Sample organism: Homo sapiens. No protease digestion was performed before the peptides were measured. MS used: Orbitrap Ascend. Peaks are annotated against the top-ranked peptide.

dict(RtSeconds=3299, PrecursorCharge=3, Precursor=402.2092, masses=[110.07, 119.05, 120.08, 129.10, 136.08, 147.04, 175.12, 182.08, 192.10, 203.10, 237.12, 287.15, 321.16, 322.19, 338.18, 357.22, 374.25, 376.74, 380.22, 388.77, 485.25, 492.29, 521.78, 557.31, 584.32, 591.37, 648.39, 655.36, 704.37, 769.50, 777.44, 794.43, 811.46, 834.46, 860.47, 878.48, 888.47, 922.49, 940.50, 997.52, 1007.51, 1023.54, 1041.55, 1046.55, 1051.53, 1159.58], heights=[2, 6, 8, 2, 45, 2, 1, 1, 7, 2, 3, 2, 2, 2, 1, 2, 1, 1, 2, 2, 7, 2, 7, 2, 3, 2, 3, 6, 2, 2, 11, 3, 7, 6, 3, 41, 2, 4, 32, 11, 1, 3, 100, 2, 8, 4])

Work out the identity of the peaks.
m/z 120.08: imm F
m/z 136.08: imm Y
m/z 182.08: y1
m/z 237.12: a2
m/z 321.16: y2-NH3
m/z 338.18: y2
m/z 485.25: y3
m/z 584.32: y4
m/z 655.36: y5
m/z 794.43: y6-NH3
m/z 811.46: y6
m/z 922.49: y7-H2O
m/z 940.50: y7
m/z 1023.54: b8
m/z 1041.55: y8

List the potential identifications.
- YTERAVFRY	99%